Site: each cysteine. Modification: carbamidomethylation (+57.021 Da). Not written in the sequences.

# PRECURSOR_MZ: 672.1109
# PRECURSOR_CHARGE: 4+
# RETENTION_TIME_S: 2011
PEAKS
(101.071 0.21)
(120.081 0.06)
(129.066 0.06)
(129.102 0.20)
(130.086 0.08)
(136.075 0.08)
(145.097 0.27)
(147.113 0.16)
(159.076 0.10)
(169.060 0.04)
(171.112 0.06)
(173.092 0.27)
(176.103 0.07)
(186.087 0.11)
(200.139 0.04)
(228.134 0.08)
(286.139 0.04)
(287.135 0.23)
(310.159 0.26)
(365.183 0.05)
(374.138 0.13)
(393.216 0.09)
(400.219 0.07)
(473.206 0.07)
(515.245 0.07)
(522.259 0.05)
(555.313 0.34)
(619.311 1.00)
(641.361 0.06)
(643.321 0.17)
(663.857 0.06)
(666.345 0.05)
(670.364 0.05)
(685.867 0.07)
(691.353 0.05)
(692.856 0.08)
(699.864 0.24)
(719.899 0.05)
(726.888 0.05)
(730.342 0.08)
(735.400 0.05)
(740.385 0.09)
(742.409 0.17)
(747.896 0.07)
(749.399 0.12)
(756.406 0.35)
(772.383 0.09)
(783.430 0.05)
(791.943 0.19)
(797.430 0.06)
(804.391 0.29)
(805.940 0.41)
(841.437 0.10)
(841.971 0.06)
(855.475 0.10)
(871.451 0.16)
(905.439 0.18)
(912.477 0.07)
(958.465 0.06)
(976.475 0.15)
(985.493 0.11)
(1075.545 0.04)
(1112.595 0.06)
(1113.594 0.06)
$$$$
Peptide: TANLDKEVNKGDILVVATGQPEM(ox)VK, probability 99%
Modifications: oxidation on M23
Calculated monoisotopic mass: 2684.4055 Da
Explained intensity: 83%
Cleavages seen: 19 of 24
Protein match: C-1-tetrahydrofolate synthase, cytoplasmic (Mthfd1, Q922D8)
Location: 199-223
Organism: Mus musculus
Observed mass: 2684.414 Da
Explained peaks: 619.31 is y5; 805.94 is b15++; 756.41 is b14++; 555.31 is y5-CH4SO; 804.39 is y7; 173.09 is b2; 145.10 is a2; 310.16 is y5++; 699.86 is b13++; 287.14 is b3; 101.07 is imm. Q; 129.10 is y1-H2O; 905.44 is y8; 643.32 is b12++; 147.11 is y1; 871.45 is b8; 976.48 is y9; 374.14 is int. PEM(ox); 749.40 is y14-H2O++; 186.09 is int. AN; 985.49 is b9; 159.08 is int. TG; 841.44 is y8-CH4SO; 855.48 is b16++; 393.22 is y3; 772.38 is b7; 130.09 is y1-NH3; 730.34 is y6-NH3; 228.13 is int. NL; 912.48 is y9-CH4SO; 515.25 is b5; 473.21 is int. PEM(ox)V; 747.90 is b14-NH3++; 400.22 is b4; 1113.59 is b10; 797.43 is b15-NH3++; 958.47 is y9-H2O; 171.11 is int. VA; 365.18 is y6-H2O++; 691.35 is b13-NH3++; 522.26 is y4; 200.14 is int. NL-CO; 286.14 is int. GDI; 1075.55 is y10

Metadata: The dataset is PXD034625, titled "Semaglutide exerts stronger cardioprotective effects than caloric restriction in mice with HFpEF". This sample is of Mus musculus origin. Sample conditions: material: blood plasma. The digest was prepared with trypsin. Spectra were acquired by HCD fragmentation.